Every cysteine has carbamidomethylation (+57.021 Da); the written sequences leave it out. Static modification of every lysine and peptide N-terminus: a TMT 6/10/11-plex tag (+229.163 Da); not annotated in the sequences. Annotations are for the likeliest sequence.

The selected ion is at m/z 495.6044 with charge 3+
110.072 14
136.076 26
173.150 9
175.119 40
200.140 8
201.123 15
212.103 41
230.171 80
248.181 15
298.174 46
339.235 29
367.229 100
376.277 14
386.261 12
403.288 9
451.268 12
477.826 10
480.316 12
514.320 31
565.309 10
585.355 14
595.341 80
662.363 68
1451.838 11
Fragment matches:
y1 +R 175.119
y3 +LY 451.268
y4 +N 565.309
y5 +P 662.363
b1 +H 367.229
b2 +L 480.316
b3 +D 595.341
b3++ 298.174
a1 339.235
internal-PN 212.103
Imm-H 110.072
Imm-Y 136.076
tag ion 230.171
Putative IDs: {"HLDLDPNLYR": 0.50, "HLDIDPNLYR": 0.50}
These differ only by I and L, which have the same mass.
Observed mass: 1483.791 Da

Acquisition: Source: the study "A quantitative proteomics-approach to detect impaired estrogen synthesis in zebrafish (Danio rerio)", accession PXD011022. The sample analysed here came from Danio rerio. The sample: material: liver; time: 21 days exposure. Digested with trypsin. The spectra were recorded on Q Exactive.